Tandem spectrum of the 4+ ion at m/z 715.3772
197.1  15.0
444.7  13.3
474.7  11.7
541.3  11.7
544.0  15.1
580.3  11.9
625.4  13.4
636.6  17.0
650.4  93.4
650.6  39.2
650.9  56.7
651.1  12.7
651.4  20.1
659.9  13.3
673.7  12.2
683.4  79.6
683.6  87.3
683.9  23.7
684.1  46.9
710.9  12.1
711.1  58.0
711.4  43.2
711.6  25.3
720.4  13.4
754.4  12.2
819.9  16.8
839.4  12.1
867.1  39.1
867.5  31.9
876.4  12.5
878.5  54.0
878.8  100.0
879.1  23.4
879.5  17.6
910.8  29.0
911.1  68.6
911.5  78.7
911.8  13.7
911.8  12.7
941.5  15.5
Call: KPPAQKSIQEIQELDKDDESLRKY (90%)
Chemical formula: C124H204N34O43; Protein: Rho GDP-dissociation inhibitor 1 (ARHGDIA, P52565); Protein's organism: Homo sapiens; Measured neutral mass: 2857.480 Da; Order taken from the database: P3-K6, S7-D17, D18-Y24
Annotation:
y22+++	878.8
y23+++	911.1
p-H2O++++	711.1
b6	650.6
y7	910.8

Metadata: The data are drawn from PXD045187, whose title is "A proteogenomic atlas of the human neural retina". Taxon: Homo sapiens. Conditions of this sample: material: neural retina; clinical group: healthy (no visual impairment). Proteolytic enzyme: chymotrypsin. Acquisition instrument: timsTOF Pro 2. Fragment tolerance: 0.5 m/z.